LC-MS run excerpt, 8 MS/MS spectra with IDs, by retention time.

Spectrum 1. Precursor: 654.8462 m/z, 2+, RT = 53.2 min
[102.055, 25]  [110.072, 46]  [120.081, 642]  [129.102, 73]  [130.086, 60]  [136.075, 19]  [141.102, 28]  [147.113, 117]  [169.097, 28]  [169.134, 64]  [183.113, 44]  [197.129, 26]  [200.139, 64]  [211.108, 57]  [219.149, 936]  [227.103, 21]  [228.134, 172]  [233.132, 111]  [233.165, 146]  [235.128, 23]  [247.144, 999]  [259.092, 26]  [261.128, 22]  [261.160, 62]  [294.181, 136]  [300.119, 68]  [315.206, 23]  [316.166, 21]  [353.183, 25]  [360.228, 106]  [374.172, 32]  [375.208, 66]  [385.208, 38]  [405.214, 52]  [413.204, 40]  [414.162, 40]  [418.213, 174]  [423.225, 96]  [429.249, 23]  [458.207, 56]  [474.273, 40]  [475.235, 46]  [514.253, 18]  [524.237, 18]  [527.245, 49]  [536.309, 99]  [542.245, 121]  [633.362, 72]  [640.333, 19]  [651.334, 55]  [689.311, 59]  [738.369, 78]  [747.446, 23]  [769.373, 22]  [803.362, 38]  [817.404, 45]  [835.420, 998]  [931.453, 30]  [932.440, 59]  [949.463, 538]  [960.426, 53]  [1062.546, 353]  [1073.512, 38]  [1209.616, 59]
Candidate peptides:
* VFINPSDIEFK: 99%
Protein match: Uncharacterized protein (GPY51_24375, A0A6L9JSM4) | Neutral mass: 1307.678 Da
Peak labels: {"imm. E": 102.055, "imm. F": 120.081, "y1-H2O": 129.102, "y1-NH3": 130.086, "y1": 147.113, "internal IN-CO": 200.139, "a2": 219.149, "internal IN": 228.134, "internal FI-CO": 233.165, "b2": 247.144, "internal FI": 261.160, "y2": 294.181, "internal PSD": 300.119, "b3": 360.228, "internal FIN": 375.208, "y3-H2O": 405.214, "internal PSDI": 413.204, "internal NPSD": 414.162, "y7++": 418.213, "y3": 423.225, "b4": 474.273, "y8++": 475.235, "y4": 536.309, "internal PSDIE": 542.245, "y5": 651.334, "internal PSDIEF": 689.311, "y6": 738.369, "y7-H2O": 817.404, "y7": 835.420, "y8-H2O": 931.453, "y8-NH3": 932.440, "y8": 949.463, "y9": 1062.546, "y10": 1209.616}

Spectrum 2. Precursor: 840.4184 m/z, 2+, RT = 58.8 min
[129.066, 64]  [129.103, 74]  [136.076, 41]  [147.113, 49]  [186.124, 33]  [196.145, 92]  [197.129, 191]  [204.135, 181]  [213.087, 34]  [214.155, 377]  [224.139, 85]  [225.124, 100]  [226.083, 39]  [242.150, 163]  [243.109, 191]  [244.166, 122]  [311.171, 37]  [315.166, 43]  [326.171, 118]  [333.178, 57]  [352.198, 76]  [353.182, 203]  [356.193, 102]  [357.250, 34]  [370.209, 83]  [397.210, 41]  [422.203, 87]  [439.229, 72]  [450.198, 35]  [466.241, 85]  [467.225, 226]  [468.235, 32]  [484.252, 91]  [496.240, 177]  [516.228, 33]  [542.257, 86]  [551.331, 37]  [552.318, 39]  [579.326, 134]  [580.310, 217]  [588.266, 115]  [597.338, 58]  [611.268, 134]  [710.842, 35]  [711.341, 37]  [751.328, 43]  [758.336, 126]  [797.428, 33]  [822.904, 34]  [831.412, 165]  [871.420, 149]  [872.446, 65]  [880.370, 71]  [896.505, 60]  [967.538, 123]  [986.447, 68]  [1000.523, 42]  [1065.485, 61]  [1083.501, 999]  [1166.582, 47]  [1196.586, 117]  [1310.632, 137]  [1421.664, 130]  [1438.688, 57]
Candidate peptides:
* QIQNLPDLFDYEGK: 99%
Protein match: PAS domain-containing protein (GPY51_04675, A0A6L9JGI8) | Neutral mass: 1678.822 Da
Peak labels: {"y1-H2O": 129.103, "imm. Y": 136.076, "y1": 147.113, "y2-H2O": 186.124, "y2": 204.135, "internal PD": 213.087, "a2": 214.155, "b2-H2O": 224.139, "b2-NH3": 225.124, "b2": 242.150, "internal QN": 243.109, "y3-H2O": 315.166, "internal LPD": 326.171, "y3": 333.178, "b3-H2O": 352.198, "b3-NH3": 353.182, "internal IQN": 356.193, "b3": 370.209, "b4-H2O": 466.241, "b4-NH3": 467.225, "b4-NH3 iso1": 468.235, "b4": 484.252, "y4": 496.240, "y9++": 542.257, "b5-H2O": 579.326, "b5-NH3": 580.310, "internal PDLFD": 588.266, "b5": 597.338, "y5": 611.268, "y12-H2O++": 710.842, "y12-NH3++": 711.341, "internal PDLFDY": 751.328, "y6": 758.336, "prec-H2O++": 831.412, "y7": 871.420, "y8": 986.447, "y9-H2O": 1065.485, "y9": 1083.501, "b10-H2O": 1166.582, "y10": 1196.586, "y11": 1310.632, "y12-NH3": 1421.664, "y12": 1438.688}

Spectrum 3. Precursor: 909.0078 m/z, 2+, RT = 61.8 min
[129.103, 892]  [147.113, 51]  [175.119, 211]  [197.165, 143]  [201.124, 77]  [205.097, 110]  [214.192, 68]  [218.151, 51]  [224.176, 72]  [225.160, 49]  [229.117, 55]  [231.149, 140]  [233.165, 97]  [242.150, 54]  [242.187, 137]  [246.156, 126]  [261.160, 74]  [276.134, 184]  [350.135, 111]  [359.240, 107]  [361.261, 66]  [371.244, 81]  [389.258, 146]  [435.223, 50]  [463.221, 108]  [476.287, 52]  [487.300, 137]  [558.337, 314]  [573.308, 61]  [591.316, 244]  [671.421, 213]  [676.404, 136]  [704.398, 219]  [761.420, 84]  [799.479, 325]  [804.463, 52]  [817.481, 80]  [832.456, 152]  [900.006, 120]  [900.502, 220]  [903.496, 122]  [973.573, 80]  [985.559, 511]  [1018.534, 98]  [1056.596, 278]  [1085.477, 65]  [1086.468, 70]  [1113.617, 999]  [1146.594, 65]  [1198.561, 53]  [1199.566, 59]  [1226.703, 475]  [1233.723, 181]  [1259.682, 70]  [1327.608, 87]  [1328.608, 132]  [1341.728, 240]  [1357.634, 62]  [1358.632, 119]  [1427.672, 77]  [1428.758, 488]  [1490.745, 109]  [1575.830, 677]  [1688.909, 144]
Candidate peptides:
* KIFSDLGAWQIAQLAR: 99%
Protein match: Acetyl-coenzyme A carboxylase carboxyl transferase subunit alpha (accA, Q7N8N1) | Neutral mass: 1816.001 Da
Peak labels: {"y1": 175.119, "internal DL-CO": 201.124, "a2": 214.192, "b2-H2O": 224.176, "b2-NH3": 225.160, "internal DL": 229.117, "internal IF-CO": 233.165, "internal QI": 242.150, "b2": 242.187, "y2": 246.156, "internal IF": 261.160, "internal FSD": 350.135, "y3": 359.240, "a3": 361.261, "b3-H2O": 371.244, "b3": 389.258, "internal IFSD": 463.221, "b4": 476.287, "y4": 487.300, "y5": 558.337, "b5-H2O": 573.308, "b5": 591.316, "y6": 671.421, "a6": 676.404, "b6": 704.398, "b7": 761.420, "y7": 799.479, "a8": 804.463, "b8": 832.456, "prec-H2O++": 900.006, "prec-NH3++": 900.502, "y8": 985.559, "b9": 1018.534, "y9": 1056.596, "y10": 1113.617, "b10": 1146.594, "y11": 1226.703, "b11": 1259.682, "y12": 1341.728, "y13": 1428.758, "y14": 1575.830, "y15": 1688.909}

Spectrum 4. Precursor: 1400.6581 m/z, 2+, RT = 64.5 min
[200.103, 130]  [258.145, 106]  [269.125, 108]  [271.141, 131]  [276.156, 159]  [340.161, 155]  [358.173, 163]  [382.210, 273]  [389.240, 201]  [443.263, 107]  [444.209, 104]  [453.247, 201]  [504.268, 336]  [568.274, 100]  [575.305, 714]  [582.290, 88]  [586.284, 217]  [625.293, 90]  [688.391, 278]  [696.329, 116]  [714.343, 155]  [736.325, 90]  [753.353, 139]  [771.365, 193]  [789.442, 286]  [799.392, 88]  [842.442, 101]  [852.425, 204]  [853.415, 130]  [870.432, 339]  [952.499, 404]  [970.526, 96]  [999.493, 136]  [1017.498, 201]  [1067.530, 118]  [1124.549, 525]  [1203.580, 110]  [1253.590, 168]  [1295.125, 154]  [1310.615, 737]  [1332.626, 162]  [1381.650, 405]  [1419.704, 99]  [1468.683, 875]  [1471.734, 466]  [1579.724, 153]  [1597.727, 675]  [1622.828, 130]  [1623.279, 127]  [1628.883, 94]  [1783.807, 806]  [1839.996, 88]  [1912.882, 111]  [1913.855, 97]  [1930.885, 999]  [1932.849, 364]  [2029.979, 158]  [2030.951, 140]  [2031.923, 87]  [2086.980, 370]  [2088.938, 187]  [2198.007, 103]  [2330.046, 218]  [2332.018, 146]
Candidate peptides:
* AAGASIDQGVFWESAGEGDYTIADIEK: 99%
Protein match: Chaperone protein HtpG (htpG, Q7N0P4) | Neutral mass: 2799.302 Da
Peak labels: {"b3": 200.103, "y2-H2O": 258.145, "b4": 271.141, "y2": 276.156, "b5-H2O": 340.161, "b5": 358.173, "y3": 389.240, "internal SIDQ": 444.209, "b6-H2O": 453.247, "y4": 504.268, "b7-H2O": 568.274, "y5": 575.305, "b7": 586.284, "y6": 688.391, "b8-H2O": 696.329, "b8": 714.343, "b9-H2O": 753.353, "b9": 771.365, "y7": 789.442, "a10": 842.442, "b10-H2O": 852.425, "b10-H2O iso1": 853.415, "b10": 870.432, "y8": 952.499, "b11-H2O": 999.493, "b11": 1017.498, "y9": 1067.530, "y10": 1124.549, "b12": 1203.580, "y11": 1253.590, "y12": 1310.615, "b13": 1332.626, "y13": 1381.650, "y14": 1468.683, "y15-H2O": 1579.724, "y15": 1597.727, "y16": 1783.807, "y17-NH3": 1913.855, "y17": 1930.885, "y19": 2086.980, "y20-NH3": 2198.007, "y21": 2330.046}

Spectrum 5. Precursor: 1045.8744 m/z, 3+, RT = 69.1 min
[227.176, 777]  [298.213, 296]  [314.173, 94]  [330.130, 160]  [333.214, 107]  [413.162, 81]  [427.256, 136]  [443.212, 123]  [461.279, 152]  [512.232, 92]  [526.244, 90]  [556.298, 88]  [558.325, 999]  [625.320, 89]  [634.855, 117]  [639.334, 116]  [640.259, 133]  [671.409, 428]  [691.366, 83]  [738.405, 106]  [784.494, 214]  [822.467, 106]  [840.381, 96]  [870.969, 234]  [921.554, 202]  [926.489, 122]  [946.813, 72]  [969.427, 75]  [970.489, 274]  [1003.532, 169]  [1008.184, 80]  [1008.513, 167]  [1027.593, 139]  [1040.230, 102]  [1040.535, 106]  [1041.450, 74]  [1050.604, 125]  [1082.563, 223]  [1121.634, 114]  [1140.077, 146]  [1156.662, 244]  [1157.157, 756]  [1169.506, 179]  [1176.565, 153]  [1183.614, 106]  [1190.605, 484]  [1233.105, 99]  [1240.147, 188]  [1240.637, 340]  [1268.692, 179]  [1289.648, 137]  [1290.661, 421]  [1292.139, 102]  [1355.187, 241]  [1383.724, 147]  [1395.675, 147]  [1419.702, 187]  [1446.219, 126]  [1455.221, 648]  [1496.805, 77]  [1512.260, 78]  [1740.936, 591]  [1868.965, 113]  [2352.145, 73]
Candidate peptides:
* IIAEETVTDSAHQPFLDFAEHILPQSVK: 99%
Protein match: Bifunctional protein PutA (putA, A0A6L9JJ78) | Neutral mass: 3134.601 Da
Peak labels: {"b2": 227.176, "b3": 298.213, "internal IAE": 314.173, "internal AEE": 330.130, "y3": 333.214, "b4": 427.256, "internal IAEE": 443.212, "b5": 556.298, "y5": 558.325, "y11++": 634.855, "b6-H2O": 639.334, "y6": 671.409, "b7-H2O": 738.405, "y7": 784.494, "y15++": 870.969, "y8": 921.554, "y16-NH3++": 926.489, "y25+++": 946.813, "y26+++": 970.489, "y17++": 1003.532, "y27+++": 1008.184, "y27+++ iso1": 1008.513, "y9": 1050.604, "y19++": 1082.563, "y10": 1121.634, "y20++": 1140.077, "b21++": 1176.565, "y21++": 1190.605, "b22++": 1233.105, "y22++": 1240.147, "y22++ iso1": 1240.637, "y11": 1268.692, "b23++": 1289.648, "y23++": 1290.661, "y24++": 1355.187, "y12": 1383.724, "b13": 1395.675, "y25++": 1419.702, "y26-H2O++": 1446.219, "y26++": 1455.221, "y13": 1496.805, "y15": 1740.936}

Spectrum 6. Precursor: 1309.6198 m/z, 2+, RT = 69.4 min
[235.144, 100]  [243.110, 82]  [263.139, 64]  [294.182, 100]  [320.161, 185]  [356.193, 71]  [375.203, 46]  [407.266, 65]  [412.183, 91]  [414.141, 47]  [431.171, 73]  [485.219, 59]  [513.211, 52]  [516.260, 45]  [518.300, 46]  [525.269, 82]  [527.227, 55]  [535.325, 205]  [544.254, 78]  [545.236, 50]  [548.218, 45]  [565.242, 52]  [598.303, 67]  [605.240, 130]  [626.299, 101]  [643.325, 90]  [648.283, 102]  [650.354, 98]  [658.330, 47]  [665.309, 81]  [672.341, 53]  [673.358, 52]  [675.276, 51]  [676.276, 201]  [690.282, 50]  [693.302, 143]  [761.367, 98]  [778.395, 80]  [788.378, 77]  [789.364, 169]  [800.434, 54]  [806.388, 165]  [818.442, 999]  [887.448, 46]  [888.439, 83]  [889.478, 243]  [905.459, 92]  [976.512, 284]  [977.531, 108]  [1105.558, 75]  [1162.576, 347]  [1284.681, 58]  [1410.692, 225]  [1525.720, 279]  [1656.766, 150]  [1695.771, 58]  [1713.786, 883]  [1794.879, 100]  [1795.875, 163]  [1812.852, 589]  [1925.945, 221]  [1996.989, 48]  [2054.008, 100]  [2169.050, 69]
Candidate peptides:
* YVGMNGAIVGMDTFGESAPADQLFK: 99%
Protein match: Transketolase (tkt, A0A6L9JJE9) | Neutral mass: 2617.225 Da
Peak labels: {"a2": 235.144, "internal NGA": 243.110, "b2": 263.139, "y2": 294.182, "b3": 320.161, "internal NGAI": 356.193, "y3": 407.266, "internal PADQ": 412.183, "y4-NH3": 518.300, "internal PADQL": 525.269, "y4": 535.325, "b5-NH3": 548.218, "b5": 565.242, "b6-NH3": 605.240, "y5": 650.354, "a7": 665.309, "internal PADQLF": 672.341, "b7-NH3": 676.276, "b7": 693.302, "a8": 778.395, "b8-H2O": 788.378, "b8-NH3": 789.364, "y7-H2O": 800.434, "b8": 806.388, "y7": 818.442, "b9-H2O": 887.448, "b9-NH3": 888.439, "y8": 889.478, "b9": 905.459, "y9": 976.512, "y9 iso1": 977.531, "y10": 1105.558, "y11": 1162.576, "y13": 1410.692, "y14": 1525.720, "y15": 1656.766, "y16-H2O": 1695.771, "y16": 1713.786, "y17": 1812.852, "y18": 1925.945, "y19": 1996.989, "y20": 2054.008}

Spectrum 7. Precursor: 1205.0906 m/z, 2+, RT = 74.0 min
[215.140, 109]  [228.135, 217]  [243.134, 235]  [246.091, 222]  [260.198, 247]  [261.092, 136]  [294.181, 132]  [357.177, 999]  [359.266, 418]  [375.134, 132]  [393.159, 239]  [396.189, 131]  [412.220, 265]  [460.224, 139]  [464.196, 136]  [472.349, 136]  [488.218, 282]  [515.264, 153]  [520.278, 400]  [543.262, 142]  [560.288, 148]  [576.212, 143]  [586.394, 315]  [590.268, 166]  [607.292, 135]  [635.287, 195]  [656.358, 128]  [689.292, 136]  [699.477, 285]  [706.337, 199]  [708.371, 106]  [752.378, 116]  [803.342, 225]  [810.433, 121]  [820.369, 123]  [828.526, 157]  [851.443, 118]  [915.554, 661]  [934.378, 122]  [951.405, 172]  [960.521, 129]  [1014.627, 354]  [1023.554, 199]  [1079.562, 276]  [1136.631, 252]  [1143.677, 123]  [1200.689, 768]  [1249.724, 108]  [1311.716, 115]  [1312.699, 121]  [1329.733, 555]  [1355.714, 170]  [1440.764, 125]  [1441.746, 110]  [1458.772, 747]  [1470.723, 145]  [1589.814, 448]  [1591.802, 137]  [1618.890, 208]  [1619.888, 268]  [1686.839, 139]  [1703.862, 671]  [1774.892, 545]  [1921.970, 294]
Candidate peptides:
* LENMFANMEEGEVSELNIVLK: 99%
Protein match: Translation initiation factor IF-2 (infB, Q7MYY7) | Neutral mass: 2408.167 Da
Peak labels: {"a2": 215.140, "internal LN": 228.135, "b2": 243.134, "internal NM": 246.091, "y2": 260.198, "internal ME": 261.092, "b3": 357.177, "y3": 359.266, "internal ENM": 375.134, "internal NMF": 393.159, "a4": 460.224, "internal NMFA": 464.196, "y4": 472.349, "b4": 488.218, "y5": 586.394, "a5": 607.292, "b5": 635.287, "y12-H2O++": 656.358, "b6-NH3": 689.292, "y6": 699.477, "b7-NH3": 803.342, "b7": 820.369, "y7": 828.526, "y8": 915.554, "b8-NH3": 934.378, "b8": 951.405, "y9": 1014.627, "y10": 1143.677, "y11": 1200.689, "y12-H2O": 1311.716, "y12-NH3": 1312.699, "y12": 1329.733, "y13-H2O": 1440.764, "y13-NH3": 1441.746, "y13": 1458.772, "y14": 1589.814, "y15-NH3": 1686.839, "y15": 1703.862, "y16": 1774.892, "y17": 1921.970}

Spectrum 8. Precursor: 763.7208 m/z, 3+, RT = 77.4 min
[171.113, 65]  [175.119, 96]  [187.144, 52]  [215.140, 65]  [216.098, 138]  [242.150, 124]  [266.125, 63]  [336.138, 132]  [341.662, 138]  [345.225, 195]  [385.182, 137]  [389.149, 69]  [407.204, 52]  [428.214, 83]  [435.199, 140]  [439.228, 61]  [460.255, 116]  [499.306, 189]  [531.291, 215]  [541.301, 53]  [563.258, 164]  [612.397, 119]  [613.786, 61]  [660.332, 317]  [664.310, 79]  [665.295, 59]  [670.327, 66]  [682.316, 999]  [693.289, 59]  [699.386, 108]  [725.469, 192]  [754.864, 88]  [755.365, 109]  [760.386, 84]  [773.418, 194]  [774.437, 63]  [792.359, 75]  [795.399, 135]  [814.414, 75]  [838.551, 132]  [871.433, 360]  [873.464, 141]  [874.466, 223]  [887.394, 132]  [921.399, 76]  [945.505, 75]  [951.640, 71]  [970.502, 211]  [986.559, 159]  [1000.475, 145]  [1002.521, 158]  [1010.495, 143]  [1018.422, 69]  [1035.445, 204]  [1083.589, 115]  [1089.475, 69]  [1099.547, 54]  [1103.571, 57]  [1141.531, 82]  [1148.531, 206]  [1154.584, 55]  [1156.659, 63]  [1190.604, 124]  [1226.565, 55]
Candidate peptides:
* ATANAMFGNAASVLVGDFIYTR: 90%
Protein match: Octaprenyl diphosphate synthase (ispB, A0A6L9JTE2) | Neutral mass: 2288.141 Da
Peak labels: {"y1": 175.119, "y3": 439.228, "y5": 699.386, "y6": 814.414, "y7": 871.433, "y8": 970.502, "y9": 1083.589, "b12-H2O": 1089.475}

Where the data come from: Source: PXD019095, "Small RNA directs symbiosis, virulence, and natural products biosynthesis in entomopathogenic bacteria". Species: Photorhabdus laumondii. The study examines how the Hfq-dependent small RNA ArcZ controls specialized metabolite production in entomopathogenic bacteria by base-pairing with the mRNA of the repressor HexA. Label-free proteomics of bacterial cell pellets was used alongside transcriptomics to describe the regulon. Enzymatic digestion was performed using trypsin. The mass spectrometer was Q Exactive.